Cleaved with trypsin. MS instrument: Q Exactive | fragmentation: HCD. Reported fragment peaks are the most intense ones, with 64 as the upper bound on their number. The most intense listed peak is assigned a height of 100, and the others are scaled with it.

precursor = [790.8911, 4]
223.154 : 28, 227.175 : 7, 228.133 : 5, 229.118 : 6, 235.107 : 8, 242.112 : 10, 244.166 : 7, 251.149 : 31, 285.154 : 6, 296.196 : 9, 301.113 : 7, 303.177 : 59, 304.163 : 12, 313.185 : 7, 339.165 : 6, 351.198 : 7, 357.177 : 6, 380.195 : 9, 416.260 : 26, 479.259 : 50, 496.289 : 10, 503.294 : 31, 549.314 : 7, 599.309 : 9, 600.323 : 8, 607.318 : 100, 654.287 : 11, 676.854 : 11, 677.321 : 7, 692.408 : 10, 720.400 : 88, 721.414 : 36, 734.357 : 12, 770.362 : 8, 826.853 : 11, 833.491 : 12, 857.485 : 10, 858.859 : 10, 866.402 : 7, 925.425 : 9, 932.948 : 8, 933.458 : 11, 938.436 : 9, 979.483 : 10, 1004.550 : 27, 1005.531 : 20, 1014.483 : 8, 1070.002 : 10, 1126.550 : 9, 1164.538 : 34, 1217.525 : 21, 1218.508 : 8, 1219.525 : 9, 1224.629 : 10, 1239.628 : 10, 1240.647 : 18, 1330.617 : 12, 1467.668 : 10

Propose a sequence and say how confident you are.
HIEVQILGDQYGNILHLYERDC[Trioxidation]SIQR
Confidence: highly likely, 90%

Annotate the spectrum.
303.177 (y2), 416.260 (y3), 503.294 (y4), 654.287 (y5), 925.425 (y7), 1217.525 (y9), 1330.617 (y10), 1467.668 (y11), 932.948 (y15²⁺), 1014.483 (y16²⁺), 1164.538 (y19²⁺), 251.149 (b2), 380.195 (b3), 479.259 (b4), 607.318 (b5), 304.163 (b5²⁺), 720.400 (b6), 833.491 (b7), 1005.531 (b9), 734.357 (b13²⁺), 1070.002 (y17-NH3²⁺), 223.154 (a2), 692.408 (a6), 227.175 (internal IL), 228.133 (internal VQ), 229.118 (internal EV), 285.154 (internal GNI), 301.113 (internal GDQ), 339.165 (internal EVQ-H2O), 357.177 (internal EVQ)

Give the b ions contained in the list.
b2, b3, b4, b5, b6, b7, b9 and b13.